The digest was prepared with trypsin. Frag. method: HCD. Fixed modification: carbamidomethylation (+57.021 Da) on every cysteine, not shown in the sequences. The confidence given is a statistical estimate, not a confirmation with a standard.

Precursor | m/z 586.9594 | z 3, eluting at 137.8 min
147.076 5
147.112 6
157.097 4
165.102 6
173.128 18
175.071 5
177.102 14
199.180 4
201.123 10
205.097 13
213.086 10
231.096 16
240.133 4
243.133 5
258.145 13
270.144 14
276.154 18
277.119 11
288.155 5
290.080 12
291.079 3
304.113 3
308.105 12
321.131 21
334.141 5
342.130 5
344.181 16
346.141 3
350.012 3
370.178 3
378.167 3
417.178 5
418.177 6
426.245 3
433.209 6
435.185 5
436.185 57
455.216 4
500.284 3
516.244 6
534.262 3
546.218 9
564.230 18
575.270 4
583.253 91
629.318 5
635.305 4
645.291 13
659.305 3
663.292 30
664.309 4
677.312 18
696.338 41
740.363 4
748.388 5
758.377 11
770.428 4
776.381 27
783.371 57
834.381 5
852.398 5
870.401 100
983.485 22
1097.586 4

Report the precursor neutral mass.
The m/z less the proton mass (1.00728), all multiplied by 3, is 1757.856 Da.

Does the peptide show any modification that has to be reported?
No, none to report.

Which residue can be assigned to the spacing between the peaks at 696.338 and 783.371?
The separation is 87.033, consistent with serine (S) at residue mass 87.032.

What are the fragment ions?
y1 (147.112), y2 (276.154), y3 (436.185), y4 (583.253), y5 (696.338), y6 (783.371), y7 (870.401), y8 (983.485), b2 (157.097), b4 (433.209), b6 (663.292), b7 (776.381), y2-H2O (258.145), y3-H2O (418.177), y7-H2O (852.398), b5-H2O (516.244), b6-H2O (645.291), b7-H2O (758.377), a6 (635.305), a7 (748.388), internal SS-CO (147.076), internal LS-CO (173.128), internal SS (175.071), internal GF-CO (177.102), internal LS (201.123), internal GF (205.097), internal ET-H2O (213.086), internal ET (231.096), internal EL (243.133), internal LSS-H2O (270.144), internal FE (277.119), internal LSS (288.155), internal CE (290.080), internal FC (308.105), internal GFE (334.141), internal TEL (344.181), internal FET (378.167), internal GFET (435.185)

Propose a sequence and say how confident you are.
VGFETELLSSLFCEK - almost certain, 99%

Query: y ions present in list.
y1, y2, y3, y4, y5, y6, y7 and y8.

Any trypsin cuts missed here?
No.

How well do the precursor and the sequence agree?
The error is +1.0 ppm relative to the theoretical m/z of 586.9588.